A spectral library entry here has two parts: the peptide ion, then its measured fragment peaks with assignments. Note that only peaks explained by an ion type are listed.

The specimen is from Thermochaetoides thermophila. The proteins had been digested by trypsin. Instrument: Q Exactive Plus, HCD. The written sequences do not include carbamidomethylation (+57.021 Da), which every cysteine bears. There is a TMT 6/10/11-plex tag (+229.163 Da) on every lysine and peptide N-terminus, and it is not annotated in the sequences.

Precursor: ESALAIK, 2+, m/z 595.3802
230.170 [999] = intact tag
331.217 [160] = a1
359.212 [377] = b1
376.275 [792] = y1
446.244 [183] = b2
489.287 [99] = a3
489.359 [330] = y2
517.281 [305] = b3
560.396 [388] = y3
586.376 [182] = precursor-H2O²⁺
602.370 [91] = a4
630.364 [432] = b4
673.478 [257] = y4
701.402 [616] = b5
744.516 [166] = y5
814.486 [343] = b6
831.550 [388] = y6
Probability: 99%